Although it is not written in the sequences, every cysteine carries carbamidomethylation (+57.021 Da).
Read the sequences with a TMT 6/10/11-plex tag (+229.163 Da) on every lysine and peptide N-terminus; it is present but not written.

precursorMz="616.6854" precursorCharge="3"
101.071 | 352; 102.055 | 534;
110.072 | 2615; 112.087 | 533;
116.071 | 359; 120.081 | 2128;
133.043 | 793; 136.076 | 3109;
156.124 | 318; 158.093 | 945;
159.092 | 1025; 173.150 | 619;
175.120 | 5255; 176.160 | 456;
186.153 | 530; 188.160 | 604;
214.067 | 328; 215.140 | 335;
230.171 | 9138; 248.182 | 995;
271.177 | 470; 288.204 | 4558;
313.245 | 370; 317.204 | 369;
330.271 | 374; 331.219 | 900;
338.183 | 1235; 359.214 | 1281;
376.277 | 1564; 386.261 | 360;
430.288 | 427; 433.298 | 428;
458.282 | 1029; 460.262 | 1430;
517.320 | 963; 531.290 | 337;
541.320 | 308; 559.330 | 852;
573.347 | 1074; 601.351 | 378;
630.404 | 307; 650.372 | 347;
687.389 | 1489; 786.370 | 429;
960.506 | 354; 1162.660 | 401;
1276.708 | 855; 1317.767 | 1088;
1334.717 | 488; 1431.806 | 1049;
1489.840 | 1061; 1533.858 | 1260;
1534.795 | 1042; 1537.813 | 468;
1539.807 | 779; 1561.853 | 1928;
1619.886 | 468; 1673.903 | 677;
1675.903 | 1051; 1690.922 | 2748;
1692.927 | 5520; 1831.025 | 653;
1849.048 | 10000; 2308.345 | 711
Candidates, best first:
  ETINCLKNEIR (near certain)
Modifications: only the fixed ones
Formula: C73[13C]8H140N20[15N]2O24S
Precursor mass error: +0.2 ppm
Bond coverage: 9 of 10
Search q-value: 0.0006
Protein match: YEATS domain-containing protein 4 (YEATS4, O95619)
Location: 206-216
Protein's organism: Homo sapiens
Observed mass: 1847.034 Da
Residues the ladder does not order: C5-L6
Ions assigned:
101.071 | 352 <?>; 102.055 | 534 <Imm-E>;
110.072 | 2615 <?>; 112.087 | 533 <Imm-R-17>;
116.071 | 359 <?>; 120.081 | 2128 <?>;
133.043 | 793 <Imm-C(cam)>; 136.076 | 3109 <?>;
156.124 | 318 <?>; 158.093 | 945 <y1-17>;
159.092 | 1025 <?>; 173.150 | 619 <?>;
175.120 | 5255 <y1>; 176.160 | 456 <?>;
186.153 | 530 <?>; 188.160 | 604 <?>;
214.067 | 328 <?>; 215.140 | 335 <?>;
230.171 | 9138 <cleaved tag>; 248.182 | 995 <?>;
271.177 | 470 <y2-17>; 288.204 | 4558 <y2>;
313.245 | 370 <?>; 317.204 | 369 <?>;
330.271 | 374 <?>; 331.219 | 900 <a1>;
338.183 | 1235 <?>; 359.214 | 1281 <b1>;
376.277 | 1564 <?>; 386.261 | 360 <?>;
430.288 | 427 <?>; 433.298 | 428 <?>;
458.282 | 1029 <?>; 460.262 | 1430 <b2>;
517.320 | 963 <?>; 531.290 | 337 <y4>;
541.320 | 308 <?>; 559.330 | 852 <?>;
573.347 | 1074 <b3>; 601.351 | 378 <int(KNE)>;
630.404 | 307 <?>; 650.372 | 347 <?>;
687.389 | 1489 <b4>; 786.370 | 429 <?>;
960.506 | 354 <b6>; 1162.660 | 401 <?>;
1276.708 | 855 <?>; 1317.767 | 1088 <b7>;
1334.717 | 488 <?>; 1431.806 | 1049 <b8>;
1489.840 | 1061 <y10>; 1533.858 | 1260 <?>;
1534.795 | 1042 <?>; 1537.813 | 468 <?>;
1539.807 | 779 <?>; 1561.853 | 1928 <?>;
1619.886 | 468 <?>; 1673.903 | 677 <?>;
1675.903 | 1051 <?>; 1690.922 | 2748 <?>;
1692.927 | 5520 <?>; 1831.025 | 653 <?>;
1849.048 | 10000 <?>; 2308.345 | 711 <?>

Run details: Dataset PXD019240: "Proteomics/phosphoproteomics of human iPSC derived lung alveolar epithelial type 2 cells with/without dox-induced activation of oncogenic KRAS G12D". In terms of species, the sample is from Homo sapiens. Sample conditions: strain: iPSC line with NKX2-1 GFP and SFTPC tdTomato reporters; material: iPSC-derived alveolar epithelial type 2 cells; genotype: doxycycline-inducible KRAS G12D in AAVS1; extract: whole proteome; tmt mix: doxycycline vs vehicle. The enzyme used for digestion was trypsin. MS instrument: Q Exactive HF-X. Where isotope peaks gave a fragment's charge, it was converted to its singly charged m/z.